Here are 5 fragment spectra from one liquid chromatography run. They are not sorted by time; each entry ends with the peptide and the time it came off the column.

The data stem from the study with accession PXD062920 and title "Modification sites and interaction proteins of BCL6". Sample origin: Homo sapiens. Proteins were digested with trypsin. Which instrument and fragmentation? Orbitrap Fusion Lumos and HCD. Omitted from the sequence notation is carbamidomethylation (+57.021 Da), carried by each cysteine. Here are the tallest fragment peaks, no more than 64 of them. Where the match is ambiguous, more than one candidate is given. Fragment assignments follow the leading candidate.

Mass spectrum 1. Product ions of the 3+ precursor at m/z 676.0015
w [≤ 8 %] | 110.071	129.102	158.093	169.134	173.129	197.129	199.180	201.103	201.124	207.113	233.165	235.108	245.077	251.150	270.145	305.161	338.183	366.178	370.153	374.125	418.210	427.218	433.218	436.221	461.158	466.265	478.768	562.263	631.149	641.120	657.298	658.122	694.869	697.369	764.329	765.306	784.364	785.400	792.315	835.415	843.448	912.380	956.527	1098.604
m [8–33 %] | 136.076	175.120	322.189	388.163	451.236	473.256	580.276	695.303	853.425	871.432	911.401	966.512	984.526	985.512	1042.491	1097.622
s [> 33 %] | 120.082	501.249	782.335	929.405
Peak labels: 175.120 y1, 322.189 y2, 451.236 y3, 580.276 y4, 695.303 y5, 782.335 y6, 929.405 y7, 1042.491 y8, 388.163 b3, 501.249 b4, 697.369 b6, 871.432 b8, 436.221 b8^2, 984.526 b9, 158.093 y1-NH3, 305.161 y2-NH3, 433.218 y3-H2O, 562.263 y4-H2O, 764.329 y6-H2O, 765.306 y6-NH3, 911.401 y7-H2O, 912.380 y7-NH3, 370.153 b3-H2O, 853.425 b8-H2O, 427.218 b8-H2O^2, 966.512 b9-H2O, 473.256 a4, 956.527 a9, 169.134 internal PV-CO, 173.129 internal SL-CO, 197.129 internal PV, 201.124 internal SL, 207.113 internal FS-CO, 235.108 internal FS, 245.077 internal DE, 251.150 internal HL, 338.183 internal SHL, 110.071 imm H, 120.082 imm F, 136.076 imm Y
Possible peptides:
* YSHLPVSSLLFSDEEFR - 99%
Retention time: 43.3 min

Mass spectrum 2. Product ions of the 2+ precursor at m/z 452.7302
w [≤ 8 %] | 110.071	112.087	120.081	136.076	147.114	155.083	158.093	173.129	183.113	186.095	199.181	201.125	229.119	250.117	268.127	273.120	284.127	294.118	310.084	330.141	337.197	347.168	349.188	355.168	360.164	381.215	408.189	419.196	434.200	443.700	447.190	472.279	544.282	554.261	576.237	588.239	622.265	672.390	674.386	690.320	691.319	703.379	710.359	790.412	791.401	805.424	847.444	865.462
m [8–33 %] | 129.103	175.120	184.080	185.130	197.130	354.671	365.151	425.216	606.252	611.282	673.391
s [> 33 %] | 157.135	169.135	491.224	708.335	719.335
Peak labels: 175.120 y1, 425.216 y3, 554.261 y4, 611.282 y5, 708.335 y6, 354.671 y6^2, 197.130 b2, 158.093 y1-NH3, 408.189 y3-NH3, 690.320 y6-H2O, 169.135 a2, 155.083 internal PG, 284.127 internal PGE, 447.190 internal PGEY, 112.087 imm R-NH3, 136.076 imm Y
Possible peptides:
* PVPGEYSR - 85%
* something else - 15%
Retention time: 9.7 min

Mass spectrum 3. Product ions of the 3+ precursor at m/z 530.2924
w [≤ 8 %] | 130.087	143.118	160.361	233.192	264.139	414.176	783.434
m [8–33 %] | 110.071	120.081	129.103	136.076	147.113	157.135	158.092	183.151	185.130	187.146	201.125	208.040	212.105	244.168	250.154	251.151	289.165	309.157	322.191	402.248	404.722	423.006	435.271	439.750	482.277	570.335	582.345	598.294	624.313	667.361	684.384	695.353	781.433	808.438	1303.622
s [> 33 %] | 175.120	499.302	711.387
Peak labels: 175.120 y1, 289.165 y2, 402.248 y3, 499.302 y4, 250.154 y4^2, 570.335 y5, 684.384 y6, 781.433 y7, 439.750 y8^2, 185.130 b2, 435.271 b4, 582.345 b5, 711.387 b6, 808.438 b7, 404.722 b7^2, 158.092 y1-NH3, 482.277 y4-NH3, 667.361 y6-NH3, 157.135 a2, 212.105 internal PN, 251.151 internal LH, 309.157 internal PPN, 322.191 internal ALH, 414.176 internal HFE, 110.071 imm H, 120.081 imm F
Possible peptides:
* IALHFEPPNAPLNR - 99%
Retention time: 30.8 min

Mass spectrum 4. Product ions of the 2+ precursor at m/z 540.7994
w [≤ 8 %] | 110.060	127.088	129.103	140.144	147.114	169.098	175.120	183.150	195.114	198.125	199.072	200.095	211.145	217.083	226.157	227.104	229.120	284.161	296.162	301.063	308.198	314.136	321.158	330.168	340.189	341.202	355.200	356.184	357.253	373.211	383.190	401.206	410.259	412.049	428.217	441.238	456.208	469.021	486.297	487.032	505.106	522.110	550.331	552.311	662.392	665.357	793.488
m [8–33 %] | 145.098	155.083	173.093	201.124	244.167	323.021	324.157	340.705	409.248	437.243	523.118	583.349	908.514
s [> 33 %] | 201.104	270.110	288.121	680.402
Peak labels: 147.114 y1, 244.167 y2, 357.253 y3, 486.297 y4, 583.349 y5, 680.402 y6, 340.705 y6^2, 793.488 y7, 908.514 y8, 173.093 b2, 288.121 b3, 401.206 b4, 129.103 y1-H2O, 226.157 y2-H2O, 662.392 y6-H2O, 155.083 b2-H2O, 270.110 b3-H2O, 145.098 a2, 373.211 a4, 183.150 internal LP-CO, 195.114 internal PP, 199.072 internal TD-H2O, 201.124 internal DL-CO, 211.145 internal LP, 217.083 internal TD, 227.104 internal PE, 229.120 internal DL, 308.198 internal LPP, 324.157 internal PPE, 330.168 internal TDL, 340.189 internal PEL, 437.243 internal LPPE
Possible peptides:
* ATDLPPELPK - 99%
Retention time: 27.3 min

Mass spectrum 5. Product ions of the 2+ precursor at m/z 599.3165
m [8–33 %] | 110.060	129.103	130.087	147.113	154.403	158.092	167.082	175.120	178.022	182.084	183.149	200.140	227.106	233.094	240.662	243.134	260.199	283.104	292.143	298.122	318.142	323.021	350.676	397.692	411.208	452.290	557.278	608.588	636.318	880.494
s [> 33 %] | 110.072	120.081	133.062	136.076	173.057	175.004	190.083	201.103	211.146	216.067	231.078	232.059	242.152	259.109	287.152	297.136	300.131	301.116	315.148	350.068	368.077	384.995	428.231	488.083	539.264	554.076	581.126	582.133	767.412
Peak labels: 133.062 y1, 190.083 y2, 318.142 y3, 315.148 b2, 428.231 b3, 557.278 b4, 767.412 b6, 880.494 b7, 173.057 y2-NH3, 300.131 y3-H2O, 301.116 y3-NH3, 297.136 b2-H2O, 298.122 b2-NH3, 411.208 b3-NH3, 539.264 b4-H2O, 636.318 b5-H2O, 287.152 a2, 452.290 internal PLLQ
Possible peptides:
* QWLEPLLQGN - 99%
Retention time: 47.3 min